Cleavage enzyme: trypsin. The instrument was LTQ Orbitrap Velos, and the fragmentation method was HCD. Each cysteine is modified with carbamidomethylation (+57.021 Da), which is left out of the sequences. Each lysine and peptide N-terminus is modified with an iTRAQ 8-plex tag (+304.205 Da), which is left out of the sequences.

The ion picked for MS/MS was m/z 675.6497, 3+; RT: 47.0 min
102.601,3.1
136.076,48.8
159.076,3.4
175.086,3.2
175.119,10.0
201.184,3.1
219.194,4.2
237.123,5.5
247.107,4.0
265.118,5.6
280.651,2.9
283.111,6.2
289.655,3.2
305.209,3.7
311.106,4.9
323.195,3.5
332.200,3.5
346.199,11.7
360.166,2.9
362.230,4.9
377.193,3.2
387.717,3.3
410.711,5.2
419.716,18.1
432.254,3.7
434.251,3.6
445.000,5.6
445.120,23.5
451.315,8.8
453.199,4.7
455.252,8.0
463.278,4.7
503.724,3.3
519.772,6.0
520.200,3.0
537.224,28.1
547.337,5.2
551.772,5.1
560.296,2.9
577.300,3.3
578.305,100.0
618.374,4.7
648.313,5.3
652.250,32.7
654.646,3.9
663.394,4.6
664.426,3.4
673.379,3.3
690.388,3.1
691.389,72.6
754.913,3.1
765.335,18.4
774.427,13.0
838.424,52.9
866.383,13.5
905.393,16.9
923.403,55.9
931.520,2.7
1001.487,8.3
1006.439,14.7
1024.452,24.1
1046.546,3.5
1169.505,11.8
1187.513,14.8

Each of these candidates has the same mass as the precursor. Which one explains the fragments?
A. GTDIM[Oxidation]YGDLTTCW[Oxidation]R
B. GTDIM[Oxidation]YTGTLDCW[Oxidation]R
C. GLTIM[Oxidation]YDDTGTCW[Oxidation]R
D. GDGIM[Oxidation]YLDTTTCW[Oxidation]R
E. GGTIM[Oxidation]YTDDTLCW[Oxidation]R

Chosen: B (GTDIM[Oxidation]YTGTLDCW[Oxidation]R). Tally of matched b and y ions: 11 for A, 15 for B, 4 for C, 4 for D and 5 for E.

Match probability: 90%
Marked peaks: 175.119 -> y_1+ | 377.193 -> y_2+ | 537.224 -> y_3+ | 652.250 -> y_4+ | 765.335 -> y_5+ | 866.383 -> y_6+ | 923.403 -> y_7+ | 1024.452 -> y_8+ | 1187.513 -> y_9+ | 362.230 -> b_1+ | 463.278 -> b_2+ | 578.305 -> b_3+ | 691.389 -> b_4+ | 838.424 -> b_5+ | 1001.487 -> b_6+ | 360.166 -> y_2-NH3+ | 520.200 -> y_3-NH3+ | 905.393 -> y_7-H2O+ | 453.199 -> y_7-H2O++ | 1006.439 -> y_8-H2O+ | 503.724 -> y_8-H2O++ | 1169.505 -> y_9-H2O+ | 560.296 -> b_3-H2O+ | 673.379 -> b_4-H2O+ | 774.427 -> b_5-CH4SO+ | 663.394 -> a_4+ | 159.076 -> int(TG) | 237.123 -> int(YT-CO) | 247.107 -> int(YT-H2O) | 265.118 -> int(YT) | 283.111 -> int(M[Oxidation]Y-CO) | 311.106 -> int(M[Oxidation]Y) | 136.076 -> imm Y | 305.209 -> whole tag